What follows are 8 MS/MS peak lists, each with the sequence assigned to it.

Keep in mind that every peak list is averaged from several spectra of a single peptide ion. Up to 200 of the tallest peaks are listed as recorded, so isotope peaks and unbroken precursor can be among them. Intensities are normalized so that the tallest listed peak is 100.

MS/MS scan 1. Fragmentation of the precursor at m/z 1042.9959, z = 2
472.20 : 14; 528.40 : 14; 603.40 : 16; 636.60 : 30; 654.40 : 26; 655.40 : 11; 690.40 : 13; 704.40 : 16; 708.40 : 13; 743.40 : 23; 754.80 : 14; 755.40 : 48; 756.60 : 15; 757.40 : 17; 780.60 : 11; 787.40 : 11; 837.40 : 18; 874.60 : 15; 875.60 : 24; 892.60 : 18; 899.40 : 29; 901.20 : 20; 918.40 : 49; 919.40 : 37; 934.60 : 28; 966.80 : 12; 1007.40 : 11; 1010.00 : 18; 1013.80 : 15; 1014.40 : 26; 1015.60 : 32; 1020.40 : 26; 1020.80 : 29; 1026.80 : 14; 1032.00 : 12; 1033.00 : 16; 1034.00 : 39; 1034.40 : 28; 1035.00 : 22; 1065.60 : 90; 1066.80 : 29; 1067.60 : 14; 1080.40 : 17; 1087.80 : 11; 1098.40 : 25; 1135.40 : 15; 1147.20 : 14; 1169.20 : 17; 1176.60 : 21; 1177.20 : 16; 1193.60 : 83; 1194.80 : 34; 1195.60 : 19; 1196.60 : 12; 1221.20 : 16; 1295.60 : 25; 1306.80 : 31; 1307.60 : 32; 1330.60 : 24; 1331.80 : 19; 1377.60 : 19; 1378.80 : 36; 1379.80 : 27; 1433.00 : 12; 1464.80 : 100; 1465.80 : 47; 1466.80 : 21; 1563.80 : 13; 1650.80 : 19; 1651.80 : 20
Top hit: SSM[+15.9949]LSVSALQFYTEQYSK (confidence 0.99)
PTMs: oxidation on M3; Residues the ladder does not order: S1-L4, E14-K18
Annotation: 654.40 -> y5, 755.40 -> y6, 918.40 -> y7, 1065.60 -> y8, 1193.60 -> y9, 1306.80 -> y10, 1464.80 -> y12, 1563.80 -> y13, 1650.80 -> y14, 708.40 -> b7, 892.60 -> b9, 1330.60 -> b12, 1176.60 -> y9-NH3, 603.40 -> b6-H2O, 690.40 -> b7-H2O, 874.60 -> b9-H2O, 1034.00 -> parent-H2O++, 655.40 -> y5 M+1, 756.60 -> y6 M+1, 919.40 -> y7 M+1, 1465.80 -> y12 M+1, 1651.80 -> y14 M+1

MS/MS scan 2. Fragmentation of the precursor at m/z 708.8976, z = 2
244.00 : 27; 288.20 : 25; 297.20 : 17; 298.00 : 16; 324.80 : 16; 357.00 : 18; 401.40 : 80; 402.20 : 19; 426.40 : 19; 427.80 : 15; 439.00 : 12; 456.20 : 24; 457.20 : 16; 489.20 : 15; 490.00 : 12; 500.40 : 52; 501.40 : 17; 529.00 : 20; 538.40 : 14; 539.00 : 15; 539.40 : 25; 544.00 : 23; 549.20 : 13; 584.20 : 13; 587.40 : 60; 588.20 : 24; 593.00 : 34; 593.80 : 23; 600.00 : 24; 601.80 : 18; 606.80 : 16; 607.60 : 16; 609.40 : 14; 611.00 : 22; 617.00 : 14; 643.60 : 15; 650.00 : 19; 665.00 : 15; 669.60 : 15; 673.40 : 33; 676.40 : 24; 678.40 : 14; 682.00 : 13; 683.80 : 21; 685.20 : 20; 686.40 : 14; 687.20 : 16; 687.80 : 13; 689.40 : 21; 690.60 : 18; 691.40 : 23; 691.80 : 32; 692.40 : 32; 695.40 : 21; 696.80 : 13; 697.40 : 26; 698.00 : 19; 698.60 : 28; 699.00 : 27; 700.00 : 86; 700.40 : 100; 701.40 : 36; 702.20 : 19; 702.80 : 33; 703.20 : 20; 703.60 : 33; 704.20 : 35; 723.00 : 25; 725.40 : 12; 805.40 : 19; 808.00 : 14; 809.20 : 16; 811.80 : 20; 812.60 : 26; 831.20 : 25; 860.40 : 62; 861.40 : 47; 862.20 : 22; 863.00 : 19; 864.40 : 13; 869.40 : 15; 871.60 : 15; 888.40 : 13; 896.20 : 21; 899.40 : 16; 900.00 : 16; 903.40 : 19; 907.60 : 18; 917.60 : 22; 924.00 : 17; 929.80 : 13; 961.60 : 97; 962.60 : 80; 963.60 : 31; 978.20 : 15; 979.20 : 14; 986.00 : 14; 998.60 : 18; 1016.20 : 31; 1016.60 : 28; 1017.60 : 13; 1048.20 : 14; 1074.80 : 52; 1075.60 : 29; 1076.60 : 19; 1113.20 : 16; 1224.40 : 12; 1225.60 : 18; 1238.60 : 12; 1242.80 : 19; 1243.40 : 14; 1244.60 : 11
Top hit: VDGALTC[+57.0215]LSVLLR (confidence 0.99)
PTMs: carbamidomethylation on C7; Residues the ladder does not order: V1-A4, C7-L8
Annotation: 288.20 -> y2, 401.40 -> y3, 500.40 -> y4, 587.40 -> y5, 860.40 -> y7, 961.60 -> y8, 1074.80 -> y9, 456.20 -> b5, 917.60 -> b9, 1016.60 -> b10, 1242.80 -> b12, 539.40 -> b6-H2O, 899.40 -> b9-H2O, 998.60 -> b10-H2O, 700.00 -> parent-H2O++, 402.20 -> y3 M+1, 501.40 -> y4 M+1, 1017.60 -> b10 M+1

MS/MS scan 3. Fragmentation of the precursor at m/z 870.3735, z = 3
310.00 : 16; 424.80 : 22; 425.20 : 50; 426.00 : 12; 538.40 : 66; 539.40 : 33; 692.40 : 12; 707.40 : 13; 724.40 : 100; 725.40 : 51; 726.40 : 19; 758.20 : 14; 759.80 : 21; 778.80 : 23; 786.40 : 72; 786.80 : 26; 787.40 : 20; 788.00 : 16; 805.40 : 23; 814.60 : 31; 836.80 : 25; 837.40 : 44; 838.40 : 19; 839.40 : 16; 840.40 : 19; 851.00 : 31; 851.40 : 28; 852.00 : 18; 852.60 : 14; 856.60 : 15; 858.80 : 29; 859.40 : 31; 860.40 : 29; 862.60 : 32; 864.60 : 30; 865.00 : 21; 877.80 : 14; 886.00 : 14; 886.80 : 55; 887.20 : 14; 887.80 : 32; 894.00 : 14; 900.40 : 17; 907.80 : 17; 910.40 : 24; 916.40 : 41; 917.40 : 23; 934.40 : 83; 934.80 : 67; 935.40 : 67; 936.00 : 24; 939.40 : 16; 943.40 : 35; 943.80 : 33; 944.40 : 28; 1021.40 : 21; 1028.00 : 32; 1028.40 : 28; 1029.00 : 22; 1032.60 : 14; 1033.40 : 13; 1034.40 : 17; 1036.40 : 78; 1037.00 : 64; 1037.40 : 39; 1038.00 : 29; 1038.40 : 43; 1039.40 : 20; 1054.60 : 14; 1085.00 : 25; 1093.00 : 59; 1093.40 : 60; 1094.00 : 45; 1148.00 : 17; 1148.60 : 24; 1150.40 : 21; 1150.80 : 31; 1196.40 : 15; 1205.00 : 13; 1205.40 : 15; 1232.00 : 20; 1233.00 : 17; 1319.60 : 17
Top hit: VTLDDSFMENC[+57.0215]DEDTLWLDYK (confidence 0.99)
PTMs: carbamidomethylation on C11; Residues the ladder does not order: V1-T2, D4-F7, N10-E13
Annotation: 425.20 -> y3, 538.40 -> y4, 724.40 -> y5, 837.40 -> y6, 786.40 -> y12++, 851.00 -> y13++, 916.40 -> y14++, 1148.60 -> y18++, 1205.00 -> y19++, 1038.40 -> b9, 778.80 -> b13++, 836.80 -> b14++, 886.80 -> b15++, 943.40 -> b16++, 1036.40 -> b17++, 1093.40 -> b18++, 1150.80 -> b19++, 1232.00 -> b20++, 877.80 -> b15-H2O++, 934.40 -> b16-H2O++, 864.60 -> parent-H2O+++, 725.40 -> y5 M+1, 838.40 -> y6 M+1, 1039.40 -> b9 M+1

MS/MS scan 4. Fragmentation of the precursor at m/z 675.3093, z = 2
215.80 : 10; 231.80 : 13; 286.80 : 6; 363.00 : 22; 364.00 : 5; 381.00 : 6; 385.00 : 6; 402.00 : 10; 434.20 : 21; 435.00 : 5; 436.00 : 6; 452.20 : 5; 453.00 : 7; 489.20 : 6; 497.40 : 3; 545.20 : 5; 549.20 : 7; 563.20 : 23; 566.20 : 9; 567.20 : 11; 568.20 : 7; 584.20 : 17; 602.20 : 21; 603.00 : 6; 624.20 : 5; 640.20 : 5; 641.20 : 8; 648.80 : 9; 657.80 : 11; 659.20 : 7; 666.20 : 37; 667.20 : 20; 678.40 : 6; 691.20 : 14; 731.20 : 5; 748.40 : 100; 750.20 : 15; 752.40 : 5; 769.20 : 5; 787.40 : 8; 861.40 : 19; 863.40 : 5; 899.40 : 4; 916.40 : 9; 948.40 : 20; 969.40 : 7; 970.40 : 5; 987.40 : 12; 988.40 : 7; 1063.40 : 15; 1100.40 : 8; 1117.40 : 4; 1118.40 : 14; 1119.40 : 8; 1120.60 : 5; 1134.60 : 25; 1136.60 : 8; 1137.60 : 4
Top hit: SQADSIGQEAMGR (confidence 0.99)
PTMs: none; Residues the ladder does not order: S1-Q2, G12-R13
Annotation: 363.00 -> y3, 434.20 -> y4, 563.20 -> y5, 691.20 -> y6, 748.40 -> y7, 861.40 -> y8, 948.40 -> y9, 1063.40 -> y10, 1134.60 -> y11, 215.80 -> b2, 402.00 -> b4, 489.20 -> b5, 602.20 -> b6, 659.20 -> b7, 787.40 -> b8, 916.40 -> b9, 987.40 -> b10, 1118.40 -> b11, 545.20 -> y5-H2O, 731.20 -> y7-NH3, 1117.40 -> y11-NH3, 385.00 -> b4-NH3, 584.20 -> b6-H2O, 641.20 -> b7-H2O, 769.20 -> b8-H2O, 899.40 -> b9-NH3, 969.40 -> b10-H2O, 1100.40 -> b11-H2O, 666.20 -> parent-H2O++, 364.00 -> y3 M+1, 988.40 -> b10 M+1, 1119.40 -> b11 M+1

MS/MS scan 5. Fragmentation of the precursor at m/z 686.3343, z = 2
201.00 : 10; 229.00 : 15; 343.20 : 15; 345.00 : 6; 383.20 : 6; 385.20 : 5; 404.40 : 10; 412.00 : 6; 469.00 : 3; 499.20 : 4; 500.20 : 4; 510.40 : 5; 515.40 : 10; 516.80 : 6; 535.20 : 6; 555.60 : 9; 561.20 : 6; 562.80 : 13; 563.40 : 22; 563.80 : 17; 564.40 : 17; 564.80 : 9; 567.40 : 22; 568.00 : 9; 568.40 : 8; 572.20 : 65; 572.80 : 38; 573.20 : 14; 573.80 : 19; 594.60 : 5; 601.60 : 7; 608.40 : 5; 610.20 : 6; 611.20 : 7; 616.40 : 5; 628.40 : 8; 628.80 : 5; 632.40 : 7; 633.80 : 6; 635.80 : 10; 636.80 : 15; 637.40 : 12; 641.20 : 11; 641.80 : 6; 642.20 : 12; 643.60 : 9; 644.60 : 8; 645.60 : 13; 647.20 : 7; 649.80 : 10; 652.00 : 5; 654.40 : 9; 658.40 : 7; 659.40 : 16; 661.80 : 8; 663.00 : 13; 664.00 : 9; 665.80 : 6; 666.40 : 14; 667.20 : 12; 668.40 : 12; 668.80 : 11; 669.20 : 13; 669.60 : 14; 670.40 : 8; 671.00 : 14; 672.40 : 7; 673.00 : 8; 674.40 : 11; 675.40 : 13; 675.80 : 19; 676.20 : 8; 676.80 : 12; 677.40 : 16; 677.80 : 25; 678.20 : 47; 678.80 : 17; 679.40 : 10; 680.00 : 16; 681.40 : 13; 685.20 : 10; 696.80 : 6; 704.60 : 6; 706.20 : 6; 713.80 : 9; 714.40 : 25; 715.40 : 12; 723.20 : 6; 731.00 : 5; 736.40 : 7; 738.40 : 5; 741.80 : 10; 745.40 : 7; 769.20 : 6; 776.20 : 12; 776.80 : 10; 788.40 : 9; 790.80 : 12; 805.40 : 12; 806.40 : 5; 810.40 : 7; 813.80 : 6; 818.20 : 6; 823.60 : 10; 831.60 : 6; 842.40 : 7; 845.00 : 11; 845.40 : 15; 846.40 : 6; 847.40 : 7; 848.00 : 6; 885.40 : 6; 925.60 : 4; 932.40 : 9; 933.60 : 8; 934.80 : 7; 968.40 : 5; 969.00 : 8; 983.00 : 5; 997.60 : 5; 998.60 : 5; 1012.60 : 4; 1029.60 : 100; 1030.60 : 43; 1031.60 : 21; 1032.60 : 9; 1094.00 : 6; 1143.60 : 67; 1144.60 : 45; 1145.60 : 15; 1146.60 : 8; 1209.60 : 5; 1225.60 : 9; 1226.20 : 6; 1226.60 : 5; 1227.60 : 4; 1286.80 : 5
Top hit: VENPSMFYSAVK (confidence 0.99)
PTMs: none; Residues the ladder does not order: S9-V11
Annotation: 404.40 -> y4, 567.40 -> y5, 714.40 -> y6, 845.40 -> y7, 932.40 -> y8, 1029.60 -> y9, 515.40 -> y9++, 1143.60 -> y10, 572.20 -> y10++, 636.80 -> y11++, 343.20 -> b3, 658.40 -> b6, 805.40 -> b7, 968.40 -> b8, 1225.60 -> b11, 1012.60 -> y9-NH3, 510.40 -> b5-NH3, 641.20 -> b6-NH3, 788.40 -> b7-NH3, 499.20 -> a5, 677.40 -> parent-H2O++, 678.20 -> parent-NH3++, 715.40 -> y6 M+1, 806.40 -> b7 M+1, 846.40 -> y7 M+1, 1030.60 -> y9 M+1, 1144.60 -> y10 M+1

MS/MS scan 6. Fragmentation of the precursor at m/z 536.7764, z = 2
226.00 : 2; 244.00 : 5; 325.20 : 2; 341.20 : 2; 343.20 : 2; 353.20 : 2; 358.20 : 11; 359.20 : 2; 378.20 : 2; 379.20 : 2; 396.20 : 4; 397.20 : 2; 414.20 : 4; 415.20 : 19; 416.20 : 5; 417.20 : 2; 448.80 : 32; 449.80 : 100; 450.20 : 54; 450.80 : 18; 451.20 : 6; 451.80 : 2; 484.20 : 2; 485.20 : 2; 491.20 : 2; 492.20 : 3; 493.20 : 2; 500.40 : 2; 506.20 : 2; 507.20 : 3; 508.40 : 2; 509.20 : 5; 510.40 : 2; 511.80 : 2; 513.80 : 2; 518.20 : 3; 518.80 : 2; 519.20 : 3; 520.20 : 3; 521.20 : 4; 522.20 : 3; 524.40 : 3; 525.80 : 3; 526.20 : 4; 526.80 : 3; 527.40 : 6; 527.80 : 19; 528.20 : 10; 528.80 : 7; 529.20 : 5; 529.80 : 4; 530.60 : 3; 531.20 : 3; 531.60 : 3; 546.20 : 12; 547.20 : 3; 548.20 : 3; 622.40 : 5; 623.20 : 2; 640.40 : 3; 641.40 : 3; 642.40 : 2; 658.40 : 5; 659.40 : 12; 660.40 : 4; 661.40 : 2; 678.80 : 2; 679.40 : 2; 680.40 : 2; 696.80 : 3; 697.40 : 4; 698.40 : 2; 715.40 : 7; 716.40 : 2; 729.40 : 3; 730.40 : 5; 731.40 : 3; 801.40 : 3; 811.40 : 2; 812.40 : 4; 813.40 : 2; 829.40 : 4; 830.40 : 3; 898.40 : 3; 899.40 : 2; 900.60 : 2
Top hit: SSPAAIMGNPK (confidence 0.99)
PTMs: none; Residues the ladder does not order: P3-A4, P10-K11
Annotation: 358.20 -> y3, 415.20 -> y4, 546.20 -> y5, 659.40 -> y6, 730.40 -> y7, 449.80 -> y9++, 343.20 -> b4, 414.20 -> b5, 658.40 -> b7, 715.40 -> b8, 829.40 -> b9, 341.20 -> y3-NH3, 325.20 -> b4-H2O, 396.20 -> b5-H2O, 640.40 -> b7-H2O, 697.40 -> b8-H2O, 811.40 -> b9-H2O, 812.40 -> b9-NH3, 527.80 -> parent-H2O++, 359.20 -> y3 M+1, 416.20 -> y4 M+1, 547.20 -> y5 M+1, 660.40 -> y6 M+1, 716.40 -> b8 M+1, 731.40 -> y7 M+1, 813.40 -> b9-NH3 M+1, 830.40 -> b9 M+1

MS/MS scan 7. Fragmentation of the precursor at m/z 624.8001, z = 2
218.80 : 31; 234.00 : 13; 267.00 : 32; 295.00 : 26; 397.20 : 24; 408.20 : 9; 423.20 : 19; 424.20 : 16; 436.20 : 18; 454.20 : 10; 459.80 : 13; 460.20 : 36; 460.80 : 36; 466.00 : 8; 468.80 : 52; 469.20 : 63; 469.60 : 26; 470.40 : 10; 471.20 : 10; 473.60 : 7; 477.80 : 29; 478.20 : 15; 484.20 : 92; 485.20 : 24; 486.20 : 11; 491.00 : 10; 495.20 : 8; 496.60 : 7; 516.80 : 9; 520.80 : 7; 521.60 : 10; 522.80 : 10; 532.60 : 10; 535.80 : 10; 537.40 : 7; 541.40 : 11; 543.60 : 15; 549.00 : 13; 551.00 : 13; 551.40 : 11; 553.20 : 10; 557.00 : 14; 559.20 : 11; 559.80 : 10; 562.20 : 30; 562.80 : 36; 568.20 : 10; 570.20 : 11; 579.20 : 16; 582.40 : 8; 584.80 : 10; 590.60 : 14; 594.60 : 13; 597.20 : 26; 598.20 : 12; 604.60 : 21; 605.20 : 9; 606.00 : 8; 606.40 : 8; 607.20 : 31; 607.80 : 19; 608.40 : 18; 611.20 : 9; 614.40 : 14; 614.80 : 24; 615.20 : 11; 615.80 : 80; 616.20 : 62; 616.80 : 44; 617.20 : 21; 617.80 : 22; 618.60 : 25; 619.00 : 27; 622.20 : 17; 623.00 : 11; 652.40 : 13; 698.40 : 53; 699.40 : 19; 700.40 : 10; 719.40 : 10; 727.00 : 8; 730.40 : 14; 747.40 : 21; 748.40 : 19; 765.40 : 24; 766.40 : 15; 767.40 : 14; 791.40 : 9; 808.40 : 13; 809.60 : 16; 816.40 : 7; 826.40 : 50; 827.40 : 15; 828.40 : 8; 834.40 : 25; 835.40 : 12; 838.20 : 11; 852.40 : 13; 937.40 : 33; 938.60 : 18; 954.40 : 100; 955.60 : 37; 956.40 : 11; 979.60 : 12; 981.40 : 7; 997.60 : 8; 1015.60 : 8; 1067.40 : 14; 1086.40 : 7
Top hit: YMQQTISYSK (confidence 0.99)
PTMs: none; Protein match: Cadherin-2 (cdh2, Q90275); Residues the ladder does not order: Y1-M2, S9-K10
Annotation: 234.00 -> y2, 397.20 -> y3, 484.20 -> y4, 597.20 -> y5, 698.40 -> y6, 826.40 -> y7, 954.40 -> y8, 477.80 -> y8++, 295.00 -> b2, 423.20 -> b3, 765.40 -> b6, 852.40 -> b7, 808.40 -> y7-H2O, 267.00 -> a2, 615.80 -> parent-H2O++, 485.20 -> y4 M+1, 598.20 -> y5 M+1, 699.40 -> y6 M+1, 766.40 -> b6 M+1, 827.40 -> y7 M+1, 955.60 -> y8 M+1

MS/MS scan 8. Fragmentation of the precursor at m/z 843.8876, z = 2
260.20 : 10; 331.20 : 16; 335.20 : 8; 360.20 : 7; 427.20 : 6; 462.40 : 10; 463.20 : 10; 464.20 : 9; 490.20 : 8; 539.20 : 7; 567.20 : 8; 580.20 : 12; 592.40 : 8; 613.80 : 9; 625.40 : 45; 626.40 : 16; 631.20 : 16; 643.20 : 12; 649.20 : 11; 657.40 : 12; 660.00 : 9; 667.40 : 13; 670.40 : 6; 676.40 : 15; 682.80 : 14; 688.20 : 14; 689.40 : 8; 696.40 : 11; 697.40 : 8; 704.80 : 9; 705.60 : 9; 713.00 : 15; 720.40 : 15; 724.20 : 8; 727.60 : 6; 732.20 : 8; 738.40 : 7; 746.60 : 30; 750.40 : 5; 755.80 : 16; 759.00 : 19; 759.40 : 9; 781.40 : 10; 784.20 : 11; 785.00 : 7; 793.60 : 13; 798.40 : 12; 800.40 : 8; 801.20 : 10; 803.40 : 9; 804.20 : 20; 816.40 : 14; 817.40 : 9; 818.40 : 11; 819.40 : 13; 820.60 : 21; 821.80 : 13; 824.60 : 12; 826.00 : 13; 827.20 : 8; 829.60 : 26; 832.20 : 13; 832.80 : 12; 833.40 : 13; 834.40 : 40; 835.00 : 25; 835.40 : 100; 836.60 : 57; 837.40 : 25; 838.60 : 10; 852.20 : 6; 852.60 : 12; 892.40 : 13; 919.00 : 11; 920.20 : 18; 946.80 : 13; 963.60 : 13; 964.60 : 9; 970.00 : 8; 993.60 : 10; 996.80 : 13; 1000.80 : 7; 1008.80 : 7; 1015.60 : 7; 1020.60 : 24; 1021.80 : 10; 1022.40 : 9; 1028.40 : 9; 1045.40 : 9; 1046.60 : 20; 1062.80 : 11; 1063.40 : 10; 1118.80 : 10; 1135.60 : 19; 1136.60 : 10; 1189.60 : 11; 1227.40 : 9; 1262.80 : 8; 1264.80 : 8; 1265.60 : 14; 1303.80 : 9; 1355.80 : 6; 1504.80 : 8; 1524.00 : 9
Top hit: YDGSEDGQPIYMAIK (confidence 0.99)
PTMs: none; Residues the ladder does not order: Y1-D2, I14-K15
Annotation: 260.20 -> y2, 331.20 -> y3, 462.40 -> y4, 625.40 -> y5, 738.40 -> y6, 963.60 -> y8, 1020.60 -> y9, 1135.60 -> y10, 1264.80 -> y11, 676.40 -> y12++, 704.80 -> y13++, 724.20 -> b7, 852.20 -> b8, 720.40 -> y6-H2O, 818.40 -> y7-NH3, 649.20 -> b6-H2O, 1045.40 -> b10-NH3, 667.40 -> b6 or y12-H2O++, 835.00 -> parent-H2O++, 626.40 -> y5 M+1, 964.60 -> y8 M+1, 1136.60 -> y10 M+1

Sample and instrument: The material is from Danio rerio. Note that fragmentation was by CID. The fragment scans are low resolution (about ±0.5 m/z).